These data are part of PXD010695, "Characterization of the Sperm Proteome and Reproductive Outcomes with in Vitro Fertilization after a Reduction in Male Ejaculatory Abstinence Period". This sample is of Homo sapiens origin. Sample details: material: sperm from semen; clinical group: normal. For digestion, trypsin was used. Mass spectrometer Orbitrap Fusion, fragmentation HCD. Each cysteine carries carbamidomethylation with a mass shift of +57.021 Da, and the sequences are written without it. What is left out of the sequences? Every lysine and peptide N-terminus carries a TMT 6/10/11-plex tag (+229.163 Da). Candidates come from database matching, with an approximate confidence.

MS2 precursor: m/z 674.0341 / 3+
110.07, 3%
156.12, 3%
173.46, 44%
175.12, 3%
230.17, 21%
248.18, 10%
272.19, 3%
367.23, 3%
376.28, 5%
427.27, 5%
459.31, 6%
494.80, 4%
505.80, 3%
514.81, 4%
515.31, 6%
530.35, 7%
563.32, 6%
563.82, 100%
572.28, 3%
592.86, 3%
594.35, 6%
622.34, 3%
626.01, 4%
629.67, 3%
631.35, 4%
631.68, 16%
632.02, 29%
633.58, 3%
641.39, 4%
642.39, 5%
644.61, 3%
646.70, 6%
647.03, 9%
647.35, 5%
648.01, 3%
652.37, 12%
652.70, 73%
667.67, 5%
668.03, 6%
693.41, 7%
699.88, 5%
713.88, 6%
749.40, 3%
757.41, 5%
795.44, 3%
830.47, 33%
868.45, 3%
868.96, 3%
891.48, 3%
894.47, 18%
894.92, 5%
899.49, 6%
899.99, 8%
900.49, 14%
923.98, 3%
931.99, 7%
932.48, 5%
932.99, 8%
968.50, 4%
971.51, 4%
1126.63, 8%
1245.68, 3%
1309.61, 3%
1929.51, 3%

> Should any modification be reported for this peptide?
Yes. What should be reported: deamidation on N6 and oxidation on M10.

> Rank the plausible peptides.
HKETGN(deam)HYAM(ox)K 0.98

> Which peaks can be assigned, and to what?
563.82 (b6++), 652.70 (parent-CH4SO+++), 830.47 (y5-CH4SO), 230.17 (intact tag), 894.47 (y5), 1126.63 (b6), 530.35 (y3-CH4SO), 693.41 (y4-CH4SO), 668.03 (parent-H2O+++), 713.88 (b8++), 594.35 (y3), 459.31 (y2-CH4SO), 427.27 (b3++), 757.41 (y4), 376.28 (y1), 367.23 (b1), 110.07 (H immonium), 749.40 (b9++), 1245.68 (b7-H2O)

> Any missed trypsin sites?
The number of missed sites is 1: after K2.

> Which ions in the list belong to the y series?
y1, y3, y4 and y5.

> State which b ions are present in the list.
b1, b3, b6, b8 and b9.